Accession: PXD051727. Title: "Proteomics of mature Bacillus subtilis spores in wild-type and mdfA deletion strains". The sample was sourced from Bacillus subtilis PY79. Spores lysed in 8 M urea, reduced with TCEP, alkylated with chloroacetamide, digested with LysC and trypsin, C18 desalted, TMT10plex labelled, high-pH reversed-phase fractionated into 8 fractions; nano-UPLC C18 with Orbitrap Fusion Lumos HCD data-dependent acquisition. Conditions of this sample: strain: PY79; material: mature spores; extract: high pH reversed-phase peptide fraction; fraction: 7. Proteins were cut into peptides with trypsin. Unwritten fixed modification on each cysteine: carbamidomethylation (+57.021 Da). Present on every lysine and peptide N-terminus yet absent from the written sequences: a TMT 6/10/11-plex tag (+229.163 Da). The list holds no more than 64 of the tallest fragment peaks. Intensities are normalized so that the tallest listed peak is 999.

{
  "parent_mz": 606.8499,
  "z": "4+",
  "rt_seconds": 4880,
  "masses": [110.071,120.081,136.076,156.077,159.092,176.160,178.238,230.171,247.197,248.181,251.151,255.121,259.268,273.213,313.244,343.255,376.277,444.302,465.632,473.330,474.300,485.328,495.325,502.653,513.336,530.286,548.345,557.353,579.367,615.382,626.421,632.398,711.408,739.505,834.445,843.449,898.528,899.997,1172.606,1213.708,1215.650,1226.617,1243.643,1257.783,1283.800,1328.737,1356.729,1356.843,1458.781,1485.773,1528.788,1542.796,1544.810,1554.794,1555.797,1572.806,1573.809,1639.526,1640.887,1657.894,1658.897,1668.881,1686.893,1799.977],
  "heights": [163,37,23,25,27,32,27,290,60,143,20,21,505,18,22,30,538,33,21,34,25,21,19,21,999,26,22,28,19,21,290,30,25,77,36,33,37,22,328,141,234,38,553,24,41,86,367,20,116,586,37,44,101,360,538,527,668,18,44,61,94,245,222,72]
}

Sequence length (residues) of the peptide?
17 residues.

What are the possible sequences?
{"TQRPSVCNAIESLLIHK": 0.99}

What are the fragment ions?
{"imm. H": 110.071, "intact tag": 230.171, "internal IH": 251.151, "y1": 376.277, "y2-H2O": 495.325, "y2": 513.336, "b3": 615.382, "y3": 626.421, "y4": 739.505, "b13-H2O++": 834.445, "b13++": 843.449, "b6": 898.528, "b14++": 899.997, "b8": 1172.606, "a9": 1215.650, "b9-NH3": 1226.617, "b9": 1243.643, "a10": 1328.737, "b10": 1356.729, "b11": 1485.773, "a12": 1544.810, "b12-H2O": 1554.794, "b12-H2O isotope": 1555.797, "b12": 1572.806, "b12 isotope": 1573.809}

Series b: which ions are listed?
b3, b6, b8, b9, b10, b11, b12, b13 and b14.

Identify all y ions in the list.
y1, y2, y3 and y4.

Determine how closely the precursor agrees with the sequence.
Since the calculated m/z is 606.8504, the error works out to -0.8 ppm.